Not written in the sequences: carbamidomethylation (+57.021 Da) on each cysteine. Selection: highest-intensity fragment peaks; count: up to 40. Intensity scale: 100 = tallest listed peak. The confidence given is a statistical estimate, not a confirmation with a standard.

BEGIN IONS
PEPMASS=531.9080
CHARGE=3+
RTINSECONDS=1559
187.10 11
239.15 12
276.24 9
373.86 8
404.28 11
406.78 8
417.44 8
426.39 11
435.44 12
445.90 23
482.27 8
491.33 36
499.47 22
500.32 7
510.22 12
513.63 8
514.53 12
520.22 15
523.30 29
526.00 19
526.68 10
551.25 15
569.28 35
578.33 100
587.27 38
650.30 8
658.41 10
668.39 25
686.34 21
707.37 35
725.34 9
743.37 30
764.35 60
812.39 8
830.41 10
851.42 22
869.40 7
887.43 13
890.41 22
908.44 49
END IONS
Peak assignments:
276.24 → y2
404.28 → y3
491.33 → y4
578.33 → y5
707.37 → y6
764.35 → y7
851.42 → y8
426.39 → y8++
908.44 → y9
239.15 → b2
587.27 → b6
686.34 → b7
743.37 → b8
830.41 → b9
887.43 → b10
890.41 → y9-H2O
445.90 → y9-H2O++
482.27 → b5-H2O
569.28 → b6-H2O
668.39 → b7-H2O
725.34 → b8-H2O
812.39 → b9-H2O
406.78 → b9-H2O++
869.40 → b10-H2O
435.44 → b10-H2O++
526.00 → p-H2O+++
Sequences that fit:
1. THSSSSVGSGESSQTR (99%)
Modified residues: none | Elemental formula: C60H100N22O29 | Monoisotopic mass: 1592.7027 Da | Precursor mass error: -0.3 ppm | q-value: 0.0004 | Observed mass: 1592.702 Da | Order taken from the database: T1-H2, T15-R16

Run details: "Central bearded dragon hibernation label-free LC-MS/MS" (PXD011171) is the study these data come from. Species sampled: Pogona vitticeps. Protease used: trypsin. The peptides were measured on Orbitrap Fusion Lumos. The fragment scans are low resolution (about ±0.5 m/z).